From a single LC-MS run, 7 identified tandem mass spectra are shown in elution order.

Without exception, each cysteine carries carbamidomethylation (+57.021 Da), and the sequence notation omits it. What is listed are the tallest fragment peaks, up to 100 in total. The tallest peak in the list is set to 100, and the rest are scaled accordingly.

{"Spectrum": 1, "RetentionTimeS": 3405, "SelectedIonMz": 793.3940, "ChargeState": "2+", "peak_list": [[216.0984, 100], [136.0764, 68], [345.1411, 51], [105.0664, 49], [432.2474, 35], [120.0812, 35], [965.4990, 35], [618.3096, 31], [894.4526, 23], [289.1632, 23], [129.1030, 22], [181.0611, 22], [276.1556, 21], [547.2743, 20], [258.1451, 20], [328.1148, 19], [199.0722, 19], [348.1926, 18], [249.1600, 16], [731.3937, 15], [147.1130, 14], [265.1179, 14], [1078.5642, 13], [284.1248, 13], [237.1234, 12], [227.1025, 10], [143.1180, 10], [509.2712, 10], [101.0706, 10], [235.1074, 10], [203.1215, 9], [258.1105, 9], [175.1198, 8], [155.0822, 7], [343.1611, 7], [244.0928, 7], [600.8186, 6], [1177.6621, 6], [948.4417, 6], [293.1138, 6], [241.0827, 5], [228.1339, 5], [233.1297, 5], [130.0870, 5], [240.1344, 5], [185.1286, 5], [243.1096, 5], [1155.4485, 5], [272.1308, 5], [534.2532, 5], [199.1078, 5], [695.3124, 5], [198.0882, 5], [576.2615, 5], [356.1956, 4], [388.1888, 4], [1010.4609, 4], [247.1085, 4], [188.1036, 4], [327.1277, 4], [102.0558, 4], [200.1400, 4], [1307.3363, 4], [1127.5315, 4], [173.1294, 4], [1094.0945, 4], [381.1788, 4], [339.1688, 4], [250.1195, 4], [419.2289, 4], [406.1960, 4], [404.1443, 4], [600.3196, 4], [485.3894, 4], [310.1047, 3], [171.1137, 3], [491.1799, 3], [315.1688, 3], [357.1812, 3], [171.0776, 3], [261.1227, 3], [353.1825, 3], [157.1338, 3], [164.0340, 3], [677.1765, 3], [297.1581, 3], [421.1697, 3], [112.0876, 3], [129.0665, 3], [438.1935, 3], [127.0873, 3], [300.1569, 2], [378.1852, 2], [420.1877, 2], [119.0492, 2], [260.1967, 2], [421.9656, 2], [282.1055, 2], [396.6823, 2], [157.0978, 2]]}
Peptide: SQEYLAYIADGVEK
Confidence: 99%
Other contenders: -
Measured neutral mass: 1584.773 Da
Residues whose order the peaks leave open: S1-Q2, Y4-L5, G11-V12
What each peak is: 101.0706 (imm. Q), 102.0558 (imm. E), 129.1030 (y1-H2O), 130.0870 (y1-NH3), 136.0764 (imm. Y), 147.1130 (y1), 157.0978 (GV internal), 157.1338 (LA-CO internal), 185.1286 (LA internal), 188.1036 (a2), 198.0882 (b2-H2O), 199.0722 (b2-NH3), 216.0984 (b2), 235.1074 (AY internal), 244.0928 (ADG internal), 258.1105 (QE internal), 258.1451 (y2-H2O), 265.1179 (EY-CO internal), 276.1556 (y2), 293.1138 (EY internal), 300.1569 (IAD internal), 327.1277 (b3-H2O), 328.1148 (b3-NH3), 343.1611 (ADGV internal), 345.1411 (b3), 348.1926 (YLA internal), 388.1888 (EYL-H2O internal), 406.1960 (EYL internal), 419.2289 (AYIA internal), 421.1697 (QEY internal), 432.2474 (y4), 491.1799 (b4-NH3), 534.2532 (QEYL internal), 547.2743 (y5), 618.3096 (y6), 731.3937 (y7), 894.4526 (y8), 965.4990 (y9)

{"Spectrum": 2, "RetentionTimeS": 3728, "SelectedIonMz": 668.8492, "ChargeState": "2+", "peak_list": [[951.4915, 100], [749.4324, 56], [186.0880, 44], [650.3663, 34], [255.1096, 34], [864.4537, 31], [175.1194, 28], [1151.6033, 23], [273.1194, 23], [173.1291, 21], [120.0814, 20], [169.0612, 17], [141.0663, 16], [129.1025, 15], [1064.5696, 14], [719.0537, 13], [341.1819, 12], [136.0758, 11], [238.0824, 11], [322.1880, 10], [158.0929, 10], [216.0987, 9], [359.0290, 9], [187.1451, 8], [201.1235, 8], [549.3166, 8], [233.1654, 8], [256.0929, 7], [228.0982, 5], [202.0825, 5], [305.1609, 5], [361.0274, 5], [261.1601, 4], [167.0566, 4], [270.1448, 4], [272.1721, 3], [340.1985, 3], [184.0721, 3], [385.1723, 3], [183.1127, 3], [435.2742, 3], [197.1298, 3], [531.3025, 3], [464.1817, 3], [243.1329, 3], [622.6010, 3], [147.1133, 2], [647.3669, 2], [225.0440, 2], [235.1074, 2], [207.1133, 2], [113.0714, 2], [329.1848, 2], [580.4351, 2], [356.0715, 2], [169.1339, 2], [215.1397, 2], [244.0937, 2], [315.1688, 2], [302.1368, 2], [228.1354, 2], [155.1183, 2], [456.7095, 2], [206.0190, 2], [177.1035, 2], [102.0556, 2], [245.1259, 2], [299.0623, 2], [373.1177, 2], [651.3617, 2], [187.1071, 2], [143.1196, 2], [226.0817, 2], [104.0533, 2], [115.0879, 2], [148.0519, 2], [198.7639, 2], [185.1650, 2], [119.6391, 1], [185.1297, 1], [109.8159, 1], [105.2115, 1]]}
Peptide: ANSLSDVTNLFR
Confidence: 99%
Other contenders: -
Measured neutral mass: 1335.684 Da
Residues whose order the peaks leave open: A1-N2
What each peak is: 120.0814 (imm. F), 158.0929 (a2), 169.0612 (b2-NH3), 173.1291 (SL-CO internal), 175.1194 (y1), 183.1127 (SL-H2O internal), 184.0721 (NS-H2O internal), 186.0880 (b2), 201.1235 (SL internal), 202.0825 (NS internal), 216.0987 (TN internal), 228.1354 (NL internal), 233.1654 (LF-CO internal), 245.1259 (a3), 255.1096 (b3-H2O), 256.0929 (b3-NH3), 261.1601 (LF internal), 273.1194 (b3), 302.1368 (SDV internal), 305.1609 (y2-NH3), 315.1688 (NSL internal), 322.1880 (y2), 329.1848 (TNL internal), 435.2742 (y3), 531.3025 (y4-H2O), 549.3166 (y4), 650.3663 (y5), 749.4324 (y6), 864.4537 (y7), 951.4915 (y8), 1064.5696 (y9), 1151.6033 (y10)

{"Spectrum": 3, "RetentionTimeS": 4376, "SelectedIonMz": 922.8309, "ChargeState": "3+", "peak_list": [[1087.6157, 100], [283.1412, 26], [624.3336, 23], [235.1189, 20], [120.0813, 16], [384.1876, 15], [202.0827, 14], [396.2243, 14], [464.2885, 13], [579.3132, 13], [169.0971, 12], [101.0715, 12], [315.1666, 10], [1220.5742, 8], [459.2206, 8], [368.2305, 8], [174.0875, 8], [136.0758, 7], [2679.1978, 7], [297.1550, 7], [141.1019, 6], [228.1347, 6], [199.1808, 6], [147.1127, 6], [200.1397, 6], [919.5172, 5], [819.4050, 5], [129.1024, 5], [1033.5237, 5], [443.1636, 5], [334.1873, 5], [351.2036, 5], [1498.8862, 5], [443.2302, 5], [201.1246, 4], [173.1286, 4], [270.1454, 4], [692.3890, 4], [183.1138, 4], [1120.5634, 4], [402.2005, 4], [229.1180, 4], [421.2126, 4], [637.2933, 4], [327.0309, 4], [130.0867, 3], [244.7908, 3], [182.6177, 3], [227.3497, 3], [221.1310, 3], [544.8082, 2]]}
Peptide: NSLSIPHVSESSLTQVPANLLDIGFK
Confidence: 90%
Other contenders: -
Measured neutral mass: 2765.471 Da
Residues whose order the peaks leave open: N1-S2, I5-V16, P17-A18, N19-L21, G24-F25
What each peak is: 101.0715 (imm. Q), 120.0813 (imm. F), 129.1024 (y1-H2O), 130.0867 (y1-NH3), 141.1019 (PA-CO internal), 147.1127 (y1), 169.0971 (PA internal), 173.1286 (SL-CO internal), 174.0875 (a2), 183.1138 (SL-H2O internal), 200.1397 (QV-CO internal), 201.1246 (SL internal), 202.0827 (b2), 228.1347 (QV internal), 229.1180 (LD internal), 235.1189 (PH internal), 283.1412 (PAN internal), 297.1550 (b3-H2O), 315.1666 (b3), 334.1873 (PHV internal), 351.2036 (y3), 384.1876 (b4-H2O), 396.2243 (QVPA internal), 402.2005 (b4), 464.2885 (y4), 579.3132 (y5), 624.3336 (PANLLD internal), 637.2933 (PHVSES internal), 919.5172 (y8), 1087.6157 (y10)

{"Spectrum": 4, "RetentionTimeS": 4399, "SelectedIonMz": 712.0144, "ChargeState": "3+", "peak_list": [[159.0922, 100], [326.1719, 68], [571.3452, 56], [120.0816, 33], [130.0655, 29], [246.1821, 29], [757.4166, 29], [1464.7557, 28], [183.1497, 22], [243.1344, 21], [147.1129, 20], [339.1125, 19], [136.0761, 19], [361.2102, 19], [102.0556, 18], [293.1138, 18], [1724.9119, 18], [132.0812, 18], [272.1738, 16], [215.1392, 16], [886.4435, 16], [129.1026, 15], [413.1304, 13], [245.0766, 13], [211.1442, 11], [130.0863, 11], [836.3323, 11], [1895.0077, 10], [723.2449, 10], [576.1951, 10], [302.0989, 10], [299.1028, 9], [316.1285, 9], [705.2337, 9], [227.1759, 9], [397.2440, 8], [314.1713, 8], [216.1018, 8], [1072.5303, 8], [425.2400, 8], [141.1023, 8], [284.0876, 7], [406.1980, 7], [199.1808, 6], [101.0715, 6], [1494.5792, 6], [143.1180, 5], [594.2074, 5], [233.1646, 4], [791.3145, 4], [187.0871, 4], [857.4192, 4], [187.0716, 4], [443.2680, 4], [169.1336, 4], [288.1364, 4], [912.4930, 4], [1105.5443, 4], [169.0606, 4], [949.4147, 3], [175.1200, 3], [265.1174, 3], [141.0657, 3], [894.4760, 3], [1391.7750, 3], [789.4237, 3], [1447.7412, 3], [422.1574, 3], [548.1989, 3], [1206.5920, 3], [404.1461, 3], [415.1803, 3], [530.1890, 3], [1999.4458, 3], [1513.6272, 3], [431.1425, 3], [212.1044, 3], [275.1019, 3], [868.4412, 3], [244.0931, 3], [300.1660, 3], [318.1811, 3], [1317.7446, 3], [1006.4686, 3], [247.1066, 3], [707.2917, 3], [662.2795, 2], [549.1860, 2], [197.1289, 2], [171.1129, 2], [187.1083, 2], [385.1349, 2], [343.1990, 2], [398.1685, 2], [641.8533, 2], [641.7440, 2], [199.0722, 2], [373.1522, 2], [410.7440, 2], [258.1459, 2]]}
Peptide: EGDEYEILIWEGEPIDVK
Confidence: 99%
Other contenders: -
Measured neutral mass: 2133.021 Da
Residues whose order the peaks leave open: E1-G2, G12-E13, P14-I15
What each peak is: 102.0556 (a1), 129.1026 (y1-H2O), 130.0863 (y1-NH3), 136.0761 (imm. Y), 147.1129 (y1), 159.0922 (imm. W), 169.0606 (b2-H2O), 183.1497 (PI-CO internal), 187.0716 (b2), 199.1808 (IL-CO internal), 211.1442 (PI internal), 215.1392 (EI-CO internal), 227.1759 (IL internal), 243.1344 (EI internal), 245.0766 (DE internal), 246.1821 (y2), 265.1174 (EY-CO internal), 275.1019 (EY-H2O internal), 284.0876 (b3-H2O), 288.1364 (WE-CO internal), 293.1138 (EY internal), 302.0989 (b3), 316.1285 (WE internal), 326.1719 (PID internal), 343.1990 (y3-H2O), 361.2102 (y3), 373.1522 (WEG internal), 404.1461 (EYE-H2O internal), 406.1980 (YEI internal), 413.1304 (b4-H2O), 422.1574 (EYE internal), 425.2400 (PIDV internal), 431.1425 (b4), 571.3452 (y5), 576.1951 (b5-H2O), 594.2074 (b5), 705.2337 (b6-H2O), 723.2449 (b6), 757.4166 (y7), 836.3323 (b7), 868.4412 (y8-H2O), 886.4435 (y8), 949.4147 (b8), 1072.5303 (y9)

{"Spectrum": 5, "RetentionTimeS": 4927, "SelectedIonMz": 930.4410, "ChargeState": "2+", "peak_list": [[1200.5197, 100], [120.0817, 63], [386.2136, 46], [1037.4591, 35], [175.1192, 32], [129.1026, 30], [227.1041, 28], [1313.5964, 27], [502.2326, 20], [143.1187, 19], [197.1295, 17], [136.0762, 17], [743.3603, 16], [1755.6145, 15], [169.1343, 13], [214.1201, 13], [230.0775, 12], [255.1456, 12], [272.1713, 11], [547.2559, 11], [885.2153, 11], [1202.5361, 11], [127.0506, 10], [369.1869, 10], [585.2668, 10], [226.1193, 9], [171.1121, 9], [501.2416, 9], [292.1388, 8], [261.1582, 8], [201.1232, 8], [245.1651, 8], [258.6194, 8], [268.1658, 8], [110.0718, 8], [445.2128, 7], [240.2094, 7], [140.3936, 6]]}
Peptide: GLDNFIYYMLEDNPR
Confidence: 99%
Other contenders: -
Measured neutral mass: 1858.867 Da
Residues whose order the peaks leave open: G1-L2, D3-F5, Y8-M9, L10-E11
What each peak is: 120.0817 (imm. F), 136.0762 (imm. Y), 143.1187 (a2), 171.1121 (b2), 175.1192 (y1), 230.0775 (DN internal), 255.1456 (y2-NH3), 261.1582 (FI internal), 272.1713 (y2), 369.1869 (y3-NH3), 386.2136 (y3), 501.2416 (y4), 547.2559 (b5), 743.3603 (y6), 1037.4591 (y8), 1200.5197 (y9), 1313.5964 (y10)

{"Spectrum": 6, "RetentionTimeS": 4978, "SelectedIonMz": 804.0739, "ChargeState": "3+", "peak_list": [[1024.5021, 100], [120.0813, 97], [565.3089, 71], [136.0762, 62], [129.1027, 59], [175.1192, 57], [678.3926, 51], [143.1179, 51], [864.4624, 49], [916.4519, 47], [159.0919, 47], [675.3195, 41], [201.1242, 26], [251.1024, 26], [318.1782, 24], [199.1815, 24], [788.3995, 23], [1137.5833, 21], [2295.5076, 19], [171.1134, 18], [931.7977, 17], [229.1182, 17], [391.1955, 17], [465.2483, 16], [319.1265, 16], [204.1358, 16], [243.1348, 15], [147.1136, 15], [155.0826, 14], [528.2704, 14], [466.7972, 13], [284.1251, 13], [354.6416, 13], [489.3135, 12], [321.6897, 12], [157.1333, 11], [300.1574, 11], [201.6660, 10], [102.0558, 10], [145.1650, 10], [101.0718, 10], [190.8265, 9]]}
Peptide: KCDATVIGALEDICWLYNIR
Confidence: 90%
Other contenders: -
Measured neutral mass: 2409.200 Da
Residues whose order the peaks leave open: K1-V6, G8-A9, L10-D12, Y17-I19
What each peak is: 102.0558 (imm. E), 136.0762 (imm. Y), 143.1179 (IG-CO internal), 159.0919 (imm. W), 171.1134 (IG internal), 175.1192 (y1), 201.1242 (TV internal), 229.1182 (DI internal), 243.1348 (LE internal), 391.1955 (LYN internal), 565.3089 (y4), 675.3195 (b6), 678.3926 (y5), 788.3995 (b7), 864.4624 (y6), 916.4519 (b9), 1024.5021 (y7), 1137.5833 (y8)

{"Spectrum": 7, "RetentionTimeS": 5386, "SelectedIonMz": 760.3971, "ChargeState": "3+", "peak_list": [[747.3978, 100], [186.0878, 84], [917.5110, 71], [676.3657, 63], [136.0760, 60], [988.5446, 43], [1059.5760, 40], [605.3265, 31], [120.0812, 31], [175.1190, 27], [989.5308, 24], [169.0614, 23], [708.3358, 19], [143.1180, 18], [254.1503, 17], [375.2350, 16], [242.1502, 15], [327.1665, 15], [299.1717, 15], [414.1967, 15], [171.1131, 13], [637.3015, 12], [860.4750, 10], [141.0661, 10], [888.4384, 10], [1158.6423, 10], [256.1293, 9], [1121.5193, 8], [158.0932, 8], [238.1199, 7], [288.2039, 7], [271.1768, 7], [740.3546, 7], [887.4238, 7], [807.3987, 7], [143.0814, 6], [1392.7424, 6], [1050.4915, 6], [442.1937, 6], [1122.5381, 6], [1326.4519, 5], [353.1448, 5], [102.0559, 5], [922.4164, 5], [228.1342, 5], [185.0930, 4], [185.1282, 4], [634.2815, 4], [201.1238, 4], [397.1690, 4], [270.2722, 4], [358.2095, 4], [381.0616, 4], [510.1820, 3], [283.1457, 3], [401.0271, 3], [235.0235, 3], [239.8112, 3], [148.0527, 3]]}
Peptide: ANIDPSAAFYAVAAGIAATESLR
Confidence: 99%
Other contenders: -
Measured neutral mass: 2278.169 Da
Residues whose order the peaks leave open: A1-N2, P5-A8, T19-E20
What each peak is: 102.0559 (imm. E), 120.0812 (imm. F), 136.0760 (imm. Y), 143.0814 (AA internal), 143.1180 (AV-CO internal), 158.0932 (a2), 169.0614 (b2-NH3), 171.1131 (AV internal), 175.1190 (y1), 185.0930 (PS internal), 185.1282 (IA internal), 186.0878 (b2), 201.1238 (SL internal), 228.1342 (NI internal), 238.1199 (PSA-H2O internal), 242.1502 (AVA internal), 256.1293 (PSA internal), 271.1768 (a3), 288.2039 (y2), 299.1717 (b3), 327.1665 (PSAA internal), 358.2095 (y3-NH3), 375.2350 (y3), 397.1690 (b4-NH3), 414.1967 (b4), 605.3265 (y5), 637.3015 (PSAAFY internal), 676.3657 (y6), 740.3546 (b8), 747.3978 (y7), 860.4750 (y8), 887.4238 (b9), 917.5110 (y9), 988.5446 (y10), 1050.4915 (b10), 1059.5760 (y11), 1121.5193 (b11), 1158.6423 (y12), 1392.7424 (y14)

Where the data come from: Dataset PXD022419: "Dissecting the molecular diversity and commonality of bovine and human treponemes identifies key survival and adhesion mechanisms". Sample conditions: material: cell pellet. Proteins were subjected to digestion with trypsin. Source instrument: Q Exactive.